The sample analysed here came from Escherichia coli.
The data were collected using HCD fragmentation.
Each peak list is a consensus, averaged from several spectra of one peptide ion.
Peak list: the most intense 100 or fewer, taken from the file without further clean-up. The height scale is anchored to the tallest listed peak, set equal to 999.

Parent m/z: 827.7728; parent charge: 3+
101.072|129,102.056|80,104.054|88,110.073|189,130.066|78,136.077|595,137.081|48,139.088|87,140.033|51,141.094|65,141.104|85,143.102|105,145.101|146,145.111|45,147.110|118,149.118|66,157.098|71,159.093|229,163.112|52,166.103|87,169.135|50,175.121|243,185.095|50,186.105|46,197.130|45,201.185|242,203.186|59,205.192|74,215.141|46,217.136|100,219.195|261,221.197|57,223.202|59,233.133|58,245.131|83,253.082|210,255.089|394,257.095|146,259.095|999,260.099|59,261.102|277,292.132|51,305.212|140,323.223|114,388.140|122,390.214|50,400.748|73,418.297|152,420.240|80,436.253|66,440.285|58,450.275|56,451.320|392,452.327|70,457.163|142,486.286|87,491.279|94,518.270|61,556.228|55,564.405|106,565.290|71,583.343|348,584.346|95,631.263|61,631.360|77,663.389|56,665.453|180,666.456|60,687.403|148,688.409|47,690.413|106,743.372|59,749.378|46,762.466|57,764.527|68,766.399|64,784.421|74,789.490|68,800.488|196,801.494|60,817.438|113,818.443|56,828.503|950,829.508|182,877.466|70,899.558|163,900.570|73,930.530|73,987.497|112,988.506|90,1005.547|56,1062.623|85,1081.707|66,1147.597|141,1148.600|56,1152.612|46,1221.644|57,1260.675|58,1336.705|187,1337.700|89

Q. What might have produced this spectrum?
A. (itraq8)-IGSQVQDDIYQLWLQSQR (99%)

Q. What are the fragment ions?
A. 101.072 imm. Q, 136.077 imm. Y, 137.081 imm. Y 13C, 159.093 imm. W, 175.121 y1, 305.212 cleaved tag, 390.214 y3, 418.297 b1, 518.270 y4, 631.360 y5, 690.413 b4, 789.490 b5, 817.438 y6, 818.443 y6 13C, 930.530 y7, 1147.597 b8, 1148.600 b8 13C, 1221.644 y9, 1260.675 b9

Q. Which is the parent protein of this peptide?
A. Putative cellulose biosynthesis protein BcsQ (bcsQ, P37655), residues 167 to 184.

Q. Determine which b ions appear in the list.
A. b1, b4, b5, b8 and b9.

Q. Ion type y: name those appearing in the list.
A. y1, y3, y4, y5, y6, y7 and y9.

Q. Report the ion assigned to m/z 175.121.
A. That's y1 at m/z 175.121, in other words the last residue (R), charge 1+.